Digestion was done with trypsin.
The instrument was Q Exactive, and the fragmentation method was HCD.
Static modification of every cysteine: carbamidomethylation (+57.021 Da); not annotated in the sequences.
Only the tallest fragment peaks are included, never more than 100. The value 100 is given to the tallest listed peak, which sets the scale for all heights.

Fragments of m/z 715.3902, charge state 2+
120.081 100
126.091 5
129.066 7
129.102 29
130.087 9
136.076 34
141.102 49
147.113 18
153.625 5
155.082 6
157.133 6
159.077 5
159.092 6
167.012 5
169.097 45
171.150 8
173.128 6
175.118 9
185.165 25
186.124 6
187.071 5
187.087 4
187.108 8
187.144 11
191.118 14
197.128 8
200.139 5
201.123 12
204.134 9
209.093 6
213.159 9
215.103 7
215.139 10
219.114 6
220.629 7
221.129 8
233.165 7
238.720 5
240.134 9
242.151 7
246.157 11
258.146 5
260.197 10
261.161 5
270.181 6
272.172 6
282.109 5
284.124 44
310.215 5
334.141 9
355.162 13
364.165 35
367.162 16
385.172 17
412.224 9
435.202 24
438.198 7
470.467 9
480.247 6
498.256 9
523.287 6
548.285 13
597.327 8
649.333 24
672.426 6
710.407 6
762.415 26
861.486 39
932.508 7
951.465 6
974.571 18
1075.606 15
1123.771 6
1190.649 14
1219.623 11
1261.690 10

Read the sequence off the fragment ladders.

The 2+ precursor ion, m/z 715.3902, has neutral mass 1428.766 Da.

y ions: C-terminus first, starting mass water plus a proton (19.018):
y1 147.113: +128.095 = K
y2 204.134: +57.021 = G
y3 364.165: +160.031 = C(+57.02)
y4 435.202: +71.037 = A
y5 548.285: +113.083 = L/I
y6 649.333: +101.048 = T
y7 762.415: +113.082 = L/I
y8 861.486: +99.071 = V
y9 974.571: +113.085 = L/I
y10 1075.606: +101.035 = T
y11 1190.649: +115.043 = D
y12 1261.690: +71.041 = A
MH+ exceeds the last y ion by 168.08, corresponding to a mass that would fit A + P

Start at 1.007 (a proton) and follow the b series from the N-terminus:
b2 169.097: +168.090 = a mass that would fit A + P
b3 240.134: +71.037 = A
b4 355.162: +115.028 = D

That gives [168.090 Da]ADTLVLTLACGK; these steps do not settle the rest. Leu and Ile weigh the same, so both are written L.

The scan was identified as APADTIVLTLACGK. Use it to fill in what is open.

168.090 Da is AP, whose residues add up to 168.090.
The peptide's calculated mass is 1428.765 Da.

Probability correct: 99%
Fragment ions:
129.102 → y1-H2O
130.087 → y1-NH3
141.102 → a2
147.113 → y1
169.097 → b2
186.124 → y2-H2O
187.108 → y2-NH3
204.134 → y2
240.134 → b3
284.124 → PAD internal
355.162 → b4
364.165 → y3
385.172 → PADT internal
435.202 → y4
438.198 → b5-H2O
498.256 → PADTI internal
548.285 → y5
597.327 → PADTIV internal
649.333 → y6
762.415 → y7
861.486 → y8
974.571 → y9
1075.606 → y10
1190.649 → y11
1261.690 → y12